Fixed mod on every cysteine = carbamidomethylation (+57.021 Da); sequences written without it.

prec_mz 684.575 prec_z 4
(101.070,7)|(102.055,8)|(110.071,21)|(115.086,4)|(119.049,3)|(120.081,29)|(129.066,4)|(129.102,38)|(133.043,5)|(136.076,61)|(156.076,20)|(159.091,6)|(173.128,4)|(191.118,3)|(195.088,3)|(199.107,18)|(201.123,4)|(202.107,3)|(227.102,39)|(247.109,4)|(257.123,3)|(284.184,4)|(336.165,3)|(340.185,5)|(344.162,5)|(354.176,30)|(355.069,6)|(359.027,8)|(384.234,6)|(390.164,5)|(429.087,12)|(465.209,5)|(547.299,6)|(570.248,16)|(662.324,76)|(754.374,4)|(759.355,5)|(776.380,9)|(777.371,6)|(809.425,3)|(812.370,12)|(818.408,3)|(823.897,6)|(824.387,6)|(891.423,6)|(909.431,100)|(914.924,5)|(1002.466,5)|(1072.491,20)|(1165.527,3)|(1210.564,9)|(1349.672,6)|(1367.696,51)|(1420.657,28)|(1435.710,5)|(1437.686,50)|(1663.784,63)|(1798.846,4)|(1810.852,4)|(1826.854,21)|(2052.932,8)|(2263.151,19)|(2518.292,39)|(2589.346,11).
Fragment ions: imm(Q) at 101.070, imm(E) at 102.055, imm(H) at 110.071, y2 2+ at 129.066, imm(C(cam)) at 133.043, imm(Y) at 136.076, y1 at 156.076, int(LS-CO) at 173.128, int(PT) at 199.107, int(LS) at 201.123, int(PE) at 227.102, y2 at 257.123, y3-H2O at 336.165, int(PEL) at 340.185, y3 at 354.176, b3 at 384.234, int(PEY) at 390.164, y4-H2O at 465.209, b4 at 547.299, y5 at 570.248, b5 at 662.324, b12-NH3 2+ at 759.355, y7 at 812.370, y8-H2O at 891.423, y8 at 909.431, y9 at 1072.491, b9 at 1210.564, b11-NH3 at 1420.657, b11 at 1437.686, b13 at 1663.784, a14 at 1798.846, b14 at 1826.854, b16 at 2052.932
Sequence: RQVYDPKYCLNPEYPELSEPTH (confidence 99%)
Elemental formula: C122H179N31O39S; Explained intensity: 68%; Bond coverage: 13 of 21; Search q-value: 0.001; Organism: Mus musculus; Measured neutral mass: 2734.271 Da

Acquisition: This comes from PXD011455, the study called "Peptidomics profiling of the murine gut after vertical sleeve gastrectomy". Organism: Mus musculus. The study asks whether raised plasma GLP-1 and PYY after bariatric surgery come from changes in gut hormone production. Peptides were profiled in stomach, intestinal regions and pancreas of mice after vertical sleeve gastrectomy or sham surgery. The sample: extract: 80% acetonitrile supernatant, HLB solid phase extraction, reduced and alkylated peptides. Take into account that no protease digestion was applied to these peptides. Data were collected on Q Exactive.